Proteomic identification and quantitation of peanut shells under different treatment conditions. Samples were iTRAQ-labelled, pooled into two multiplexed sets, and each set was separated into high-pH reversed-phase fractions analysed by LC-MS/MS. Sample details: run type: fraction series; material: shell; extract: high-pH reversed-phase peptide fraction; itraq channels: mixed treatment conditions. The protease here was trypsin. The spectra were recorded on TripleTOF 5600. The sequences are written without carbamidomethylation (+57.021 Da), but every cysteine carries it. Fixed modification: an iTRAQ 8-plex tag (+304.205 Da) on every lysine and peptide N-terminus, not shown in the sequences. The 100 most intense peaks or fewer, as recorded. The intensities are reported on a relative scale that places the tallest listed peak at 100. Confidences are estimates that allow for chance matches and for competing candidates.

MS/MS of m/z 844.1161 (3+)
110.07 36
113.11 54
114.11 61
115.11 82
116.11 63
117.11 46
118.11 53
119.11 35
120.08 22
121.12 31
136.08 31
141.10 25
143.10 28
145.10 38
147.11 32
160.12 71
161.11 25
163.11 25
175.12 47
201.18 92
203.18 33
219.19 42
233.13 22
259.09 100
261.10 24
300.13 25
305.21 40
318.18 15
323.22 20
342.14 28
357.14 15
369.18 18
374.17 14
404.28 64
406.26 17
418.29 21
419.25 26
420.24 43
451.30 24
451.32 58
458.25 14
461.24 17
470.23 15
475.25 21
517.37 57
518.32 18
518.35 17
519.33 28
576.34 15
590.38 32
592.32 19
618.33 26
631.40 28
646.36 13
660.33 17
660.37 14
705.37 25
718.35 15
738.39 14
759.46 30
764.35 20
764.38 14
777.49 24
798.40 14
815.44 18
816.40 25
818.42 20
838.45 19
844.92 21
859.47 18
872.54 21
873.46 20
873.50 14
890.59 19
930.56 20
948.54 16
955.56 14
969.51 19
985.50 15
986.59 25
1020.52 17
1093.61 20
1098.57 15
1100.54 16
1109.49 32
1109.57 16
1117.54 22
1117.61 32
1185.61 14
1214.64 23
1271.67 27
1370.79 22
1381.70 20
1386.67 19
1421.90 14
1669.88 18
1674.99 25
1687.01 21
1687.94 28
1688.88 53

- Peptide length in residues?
  It contains 23 residues.

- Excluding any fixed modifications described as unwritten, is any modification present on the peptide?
  No reportable modification.

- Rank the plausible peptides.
  VLPSGDISADGPPTTLSGTGIDR
Estimated probability: 0.99

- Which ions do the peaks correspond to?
  175.12 is y1, 618.33 is y6, 1020.52 is y10, 1117.61 is y11, 1214.64 is y12, 1271.67 is y13, 1386.67 is y14, 404.28 is b1, 517.37 is b2, 873.50 is b6, 986.59 is b7, 1100.54 is y11-NH3, 764.38 is y16-NH3²⁺, 838.45 is precursor-NH3³⁺, 305.21 is whole tag, 113.11 is reporter, 114.11 is reporter, 115.11 is reporter, 116.11 is reporter, 117.11 is reporter, 118.11 is reporter, 119.11 is reporter, 121.12 is reporter

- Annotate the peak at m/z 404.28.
  The ion at m/z 404.28 is b1, corresponding to the first residue (V), charge 1+.

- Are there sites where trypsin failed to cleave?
  No missed sites.

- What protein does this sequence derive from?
  Uncharacterized protein (Ahy_B03g068353, A0A445A9G0), residues 594 to 616.